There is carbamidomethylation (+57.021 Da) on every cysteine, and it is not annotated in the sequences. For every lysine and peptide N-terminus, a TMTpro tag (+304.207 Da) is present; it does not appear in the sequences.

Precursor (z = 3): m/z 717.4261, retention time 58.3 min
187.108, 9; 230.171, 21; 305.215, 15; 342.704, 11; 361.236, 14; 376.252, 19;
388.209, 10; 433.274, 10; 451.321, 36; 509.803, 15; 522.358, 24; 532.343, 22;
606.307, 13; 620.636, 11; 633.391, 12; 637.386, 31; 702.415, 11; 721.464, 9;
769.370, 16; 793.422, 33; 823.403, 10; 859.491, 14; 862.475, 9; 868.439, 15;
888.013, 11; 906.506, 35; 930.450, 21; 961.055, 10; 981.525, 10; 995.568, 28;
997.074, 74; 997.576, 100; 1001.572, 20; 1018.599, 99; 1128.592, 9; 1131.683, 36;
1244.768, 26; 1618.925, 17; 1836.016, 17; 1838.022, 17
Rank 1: AGVTCIILPAENRK, probability 0.99
Modified residues: only the fixed ones; Calculated mass: 2149.2538 Da; Mass error: +1.2 ppm; Matched intensity: 47%; Bond coverage: 10 of 13; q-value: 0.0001; Protein match: Lon protease homolog, mitochondrial (Lonp1, Q8CGK3); Protein's organism: Mus musculus; Neutral mass: 2149.256 Da; Order taken from the database: P9-E11, N12-R13
Fragment assignments: 1018.599 -> y6 | 1131.683 -> y7 | 451.321 -> y1 | 906.506 -> b6 | 793.422 -> b5 | 1244.768 -> y8 | 532.343 -> b3 | 1001.572 -> b7-18 | 376.252 -> b1 | 1618.925 -> y11 | 305.215 -> whole tag | 509.803 -> y6(2+) | 361.236 -> y3(2+) | 633.391 -> b4 | 888.013 -> y13(2+) | 433.274 -> b2 | 721.464 -> y3

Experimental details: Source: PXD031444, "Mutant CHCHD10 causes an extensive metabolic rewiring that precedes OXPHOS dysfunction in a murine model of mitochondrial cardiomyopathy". Source species: Mus musculus. Proteolytic enzyme: trypsin. Tandem mass spectra were obtained on Orbitrap Fusion Lumos by means of HCD fragmentation.